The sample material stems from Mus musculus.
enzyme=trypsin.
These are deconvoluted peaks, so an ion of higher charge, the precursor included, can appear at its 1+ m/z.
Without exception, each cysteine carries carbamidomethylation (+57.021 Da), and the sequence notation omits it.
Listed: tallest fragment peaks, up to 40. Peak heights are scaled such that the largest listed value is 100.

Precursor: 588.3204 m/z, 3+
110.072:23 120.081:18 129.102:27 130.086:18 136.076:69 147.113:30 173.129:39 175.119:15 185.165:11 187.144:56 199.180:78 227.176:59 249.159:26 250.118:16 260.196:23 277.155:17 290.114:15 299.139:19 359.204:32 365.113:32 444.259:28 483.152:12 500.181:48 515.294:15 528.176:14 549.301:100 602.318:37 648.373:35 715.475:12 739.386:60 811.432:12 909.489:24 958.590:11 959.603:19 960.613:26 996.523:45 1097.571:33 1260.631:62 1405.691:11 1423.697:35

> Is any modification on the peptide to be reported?
No reportable modification.

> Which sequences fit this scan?
LLIYYTSGLHSGVPSR [secure]

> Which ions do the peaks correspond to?
y1 +R at 175.119 | y3 +PS at 359.204 | y5 +GV at 515.294 | y7 +HS at 739.386 | y9 +GL at 909.489 | y10 +S at 996.523 | y11 +T at 1097.571 | y12 +Y at 1260.631 | y13 +Y at 1423.697 | b2 +LL at 227.176 | y13-H2O at 1405.691 | b5-H2O at 648.373 | a2 at 199.180 | internal-IY-CO at 249.159 | internal-IY at 277.155 | Imm-H at 110.072 | Imm-Y at 136.076